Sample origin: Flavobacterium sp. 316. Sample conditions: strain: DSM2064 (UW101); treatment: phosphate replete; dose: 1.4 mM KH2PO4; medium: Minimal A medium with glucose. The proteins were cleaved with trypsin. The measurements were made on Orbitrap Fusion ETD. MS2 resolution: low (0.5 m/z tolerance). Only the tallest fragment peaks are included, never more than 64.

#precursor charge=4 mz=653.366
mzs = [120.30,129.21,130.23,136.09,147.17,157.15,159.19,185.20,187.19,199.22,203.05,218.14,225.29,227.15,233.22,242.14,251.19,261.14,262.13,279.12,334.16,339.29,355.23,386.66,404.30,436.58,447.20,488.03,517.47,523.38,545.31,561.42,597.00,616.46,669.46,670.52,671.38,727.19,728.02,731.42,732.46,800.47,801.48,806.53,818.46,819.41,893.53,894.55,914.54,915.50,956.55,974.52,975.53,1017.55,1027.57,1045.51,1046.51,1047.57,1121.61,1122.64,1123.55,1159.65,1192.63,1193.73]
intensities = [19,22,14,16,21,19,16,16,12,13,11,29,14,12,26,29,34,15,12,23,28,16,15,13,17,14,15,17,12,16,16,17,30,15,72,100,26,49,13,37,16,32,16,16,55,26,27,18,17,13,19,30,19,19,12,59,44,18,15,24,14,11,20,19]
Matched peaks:
147.17  y1
218.14  y2
251.19  y5 2+
404.30  a3
488.03  b9 2+
523.38  b10 2+
545.31  b4
561.42  y11 2+
597.00  y12 2+
616.46  b5
669.46  y7
670.52  y13 2+
727.19  y14 2+ or y22 3+
731.42  b6
732.46  b6 13C
800.47  b7-H2O
801.48  b7-H2O 13C
806.53  y8
818.46  b7
819.41  b7 13C
893.53  y9
894.55  y9 13C
956.55  b9-H2O
974.52  b9
975.53  b9 13C
1017.55  a10
1027.57  b10-H2O
1045.51  b10
1046.51  b10 13C
1121.61  y11
1192.63  y12
1193.73  y12 13C
Peptide call: FRQIADSVGAILFADISHPAGLIAK (99%)
PTMs: none
Formula: C120H192N32O33
Calculated monoisotopic mass: 2609.4330 Da
Share of listed intensity explained: 63%
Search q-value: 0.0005
Source protein: Serine hydroxymethyltransferase (glyA, A0A444W036)
Measured neutral mass: 2609.435 Da
Order taken from the database: F1-I4, V8-G9, D15-I16, P19-A20, G21-I23